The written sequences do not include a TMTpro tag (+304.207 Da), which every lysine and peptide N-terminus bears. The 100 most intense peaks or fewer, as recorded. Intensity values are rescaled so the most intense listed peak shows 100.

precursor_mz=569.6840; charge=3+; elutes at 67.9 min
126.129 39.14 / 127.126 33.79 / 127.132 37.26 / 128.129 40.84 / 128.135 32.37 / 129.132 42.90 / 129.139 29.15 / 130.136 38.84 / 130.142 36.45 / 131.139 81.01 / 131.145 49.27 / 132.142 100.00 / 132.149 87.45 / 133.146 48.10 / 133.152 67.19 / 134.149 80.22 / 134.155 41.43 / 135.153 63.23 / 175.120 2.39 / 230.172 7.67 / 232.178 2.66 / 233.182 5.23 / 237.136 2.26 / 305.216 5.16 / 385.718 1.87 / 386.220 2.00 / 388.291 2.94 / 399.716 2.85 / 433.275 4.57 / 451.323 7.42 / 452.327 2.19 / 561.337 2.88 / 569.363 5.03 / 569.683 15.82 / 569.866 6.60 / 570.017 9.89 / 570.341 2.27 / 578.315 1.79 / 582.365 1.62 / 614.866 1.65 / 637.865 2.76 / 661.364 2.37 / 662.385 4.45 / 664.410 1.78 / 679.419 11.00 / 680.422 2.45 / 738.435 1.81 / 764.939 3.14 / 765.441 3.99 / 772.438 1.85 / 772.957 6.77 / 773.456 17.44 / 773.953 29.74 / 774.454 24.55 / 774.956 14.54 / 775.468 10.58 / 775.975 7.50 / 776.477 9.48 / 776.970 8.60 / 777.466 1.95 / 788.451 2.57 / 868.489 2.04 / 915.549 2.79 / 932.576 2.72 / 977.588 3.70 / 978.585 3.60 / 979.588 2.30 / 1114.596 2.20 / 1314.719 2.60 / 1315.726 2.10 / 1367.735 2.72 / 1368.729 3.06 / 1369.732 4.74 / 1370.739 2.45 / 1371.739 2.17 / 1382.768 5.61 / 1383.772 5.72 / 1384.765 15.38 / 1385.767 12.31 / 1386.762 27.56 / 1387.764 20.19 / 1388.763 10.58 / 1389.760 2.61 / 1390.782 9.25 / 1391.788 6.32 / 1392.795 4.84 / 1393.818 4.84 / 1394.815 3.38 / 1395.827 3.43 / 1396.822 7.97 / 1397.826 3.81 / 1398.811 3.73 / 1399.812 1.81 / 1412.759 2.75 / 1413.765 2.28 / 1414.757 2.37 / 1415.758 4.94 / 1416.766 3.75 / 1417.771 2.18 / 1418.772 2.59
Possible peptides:
1) QQTLPRPMK (prob. 0.99)
Mods: only the fixed ones | Calculated monoisotopic mass: 1706.0158 Da | Precursor error: +8.4 ppm | Explained intensity: 73% | Backbone bonds with an ion: 7 of 8 | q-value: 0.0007 | Protein's organism: Mus musculus | Observed mass: 1706.030 Da | Residues the ladder does not order: P5-R6
Peaks accounted for: 132.142 reporter ion, 132.149 reporter ion, 131.139 reporter ion, 134.149 reporter ion, 133.152 reporter ion, 135.153 reporter ion, 131.145 reporter ion, 133.146 reporter ion, 129.132 reporter ion, 134.155 reporter ion, 128.129 reporter ion, 126.129 reporter ion, 130.136 reporter ion, 127.132 reporter ion, 130.142 reporter ion, 127.126 reporter ion, 128.135 reporter ion, 129.139 reporter ion, 569.683 precursor³⁺, 679.419 y3, 775.468 b4, 570.017 precursor³⁺ M+1, 776.477 b4 M+1, 451.323 y1, 305.216 tag ion, 433.275 b1, 662.385 b3, 561.337 b2, 915.549 y5-NH3, 932.576 y5, 680.422 y3 M+1, 452.327 y1 M+1, 582.365 y2

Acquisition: The biological material was derived from Mus musculus. The sample: run type: fraction series; material: hippocampus; fraction: 8. enzyme=trypsin. Measured on Orbitrap Exploris 480 (HCD).